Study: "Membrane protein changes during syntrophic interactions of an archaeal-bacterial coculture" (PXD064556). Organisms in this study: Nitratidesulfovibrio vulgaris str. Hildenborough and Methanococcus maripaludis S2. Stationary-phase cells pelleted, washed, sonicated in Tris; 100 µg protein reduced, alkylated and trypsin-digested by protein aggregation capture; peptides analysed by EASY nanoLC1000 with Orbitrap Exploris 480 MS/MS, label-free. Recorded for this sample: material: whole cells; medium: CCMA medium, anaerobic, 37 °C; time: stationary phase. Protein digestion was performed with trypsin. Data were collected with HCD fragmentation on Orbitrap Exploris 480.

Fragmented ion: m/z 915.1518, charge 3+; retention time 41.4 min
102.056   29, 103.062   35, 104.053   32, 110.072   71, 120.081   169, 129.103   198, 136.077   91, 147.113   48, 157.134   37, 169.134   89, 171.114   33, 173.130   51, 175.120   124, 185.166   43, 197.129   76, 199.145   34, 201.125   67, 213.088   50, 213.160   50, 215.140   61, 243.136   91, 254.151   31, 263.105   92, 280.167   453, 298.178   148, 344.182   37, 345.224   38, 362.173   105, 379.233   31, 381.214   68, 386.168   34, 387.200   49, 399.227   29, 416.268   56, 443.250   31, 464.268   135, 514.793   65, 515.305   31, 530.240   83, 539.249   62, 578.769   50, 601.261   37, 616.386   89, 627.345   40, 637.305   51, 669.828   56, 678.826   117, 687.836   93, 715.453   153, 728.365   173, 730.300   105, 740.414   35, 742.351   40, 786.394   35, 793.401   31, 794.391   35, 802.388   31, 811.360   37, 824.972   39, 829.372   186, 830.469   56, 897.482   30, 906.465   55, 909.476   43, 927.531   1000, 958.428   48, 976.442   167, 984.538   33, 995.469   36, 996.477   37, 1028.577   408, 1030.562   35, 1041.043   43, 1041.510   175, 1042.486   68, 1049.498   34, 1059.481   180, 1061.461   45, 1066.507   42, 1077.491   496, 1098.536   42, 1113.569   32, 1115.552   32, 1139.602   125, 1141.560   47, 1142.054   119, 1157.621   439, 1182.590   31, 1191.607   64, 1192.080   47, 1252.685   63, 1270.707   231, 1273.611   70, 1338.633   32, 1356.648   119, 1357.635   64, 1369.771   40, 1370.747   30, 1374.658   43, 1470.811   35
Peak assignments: 175.12 -> y1+ | 345.22 -> y3+ | 416.27 -> y4+ | 616.39 -> y6+ | 715.45 -> y7+ | 830.47 -> y8+ | 927.53 -> y9+ | 464.27 -> y9++ | 1028.58 -> y10+ | 514.79 -> y10++ | 1157.62 -> y11+ | 1270.71 -> y12+ | 1369.77 -> y13+ | 1470.81 -> y14+ | 386.17 -> b4+ | 601.26 -> b6+ | 730.30 -> b7+ | 829.37 -> b8+ | 976.44 -> b9+ | 1077.49 -> b10+ | 1273.61 -> b12+ | 1374.66 -> b13+ | 1139.60 -> y11-H2O+ | 1252.69 -> y12-H2O+ | 627.35 -> y12-NH3++ | 824.97 -> y16-H2O++ | 811.36 -> b8-H2O+ | 958.43 -> b9-H2O+ | 1059.48 -> b10-H2O+ | 1356.65 -> b13-H2O+ | 1357.64 -> b13-NH3+ | 1049.50 -> a10+ | 909.48 -> parent-NH3+++ | 169.13 -> internal PV-CO | 171.11 -> internal VA | 173.13 -> internal VT-CO | 185.17 -> internal VL-CO | 197.13 -> internal PV | 201.13 -> internal VT | 213.09 -> internal PD | 213.16 -> internal VL | 215.14 -> internal LE-CO | 243.14 -> internal LE | 280.17 -> internal TPV-H2O | 298.18 -> internal TPV | 344.18 -> internal LET | 399.23 -> internal TPVT | 443.25 -> internal TVLE | 102.06 -> E immonium | 120.08 -> F immonium
Interpretation: SPNSSQEVFTPVTVLETPDVTVAGIR
Confidence: fairly high, 95%
Runners-up: nothing close
Modified residues: none
Backbone bonds with an ion: 18 of 25
Taxon: Methanococcus maripaludis
Precursor neutral mass: 2742.434 Da
Residues whose order the peaks leave open: S1-S4, S5-Q6, P11-V12, T21-V22, G24-I25